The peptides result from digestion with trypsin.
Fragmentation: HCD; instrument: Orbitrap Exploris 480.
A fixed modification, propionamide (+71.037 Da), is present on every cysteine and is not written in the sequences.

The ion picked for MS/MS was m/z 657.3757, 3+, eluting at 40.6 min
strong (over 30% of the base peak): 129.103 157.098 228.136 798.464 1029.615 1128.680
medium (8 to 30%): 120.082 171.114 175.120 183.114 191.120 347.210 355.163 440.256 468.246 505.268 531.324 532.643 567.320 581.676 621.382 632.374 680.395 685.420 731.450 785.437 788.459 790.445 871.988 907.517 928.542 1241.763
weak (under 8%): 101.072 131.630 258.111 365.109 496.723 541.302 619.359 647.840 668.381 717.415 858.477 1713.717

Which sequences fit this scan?
  GVAFPEQIVGQLVTEKVR | almost certain

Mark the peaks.
101.072 = imm(Q); 120.082 = imm(F); 129.103 = a2; 157.098 = b2; 171.114 = internal VA; 175.120 = y1; 228.136 = b3; 258.111 = internal EQ; 355.163 = internal PEQ; 468.246 = internal PEQI; 531.324 = y4; 567.320 = internal PEQIV; 621.382 = y11^2; 632.374 = y5; 685.420 = y12^2; 731.450 = y6; 798.464 = y14^2; 871.988 = y15^2; 907.517 = y16^2; 1029.615 = y9; 1128.680 = y10; 1241.763 = y11

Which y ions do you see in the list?
y1, y4, y5, y6, y9, y10, y11, y12, y14, y15 and y16.

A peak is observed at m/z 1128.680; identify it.
m/z 1128.680 corresponds to y10, i.e. the last 10 residues (VGQLVTEKVR), charge 1+.

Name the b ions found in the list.
b2 and b3.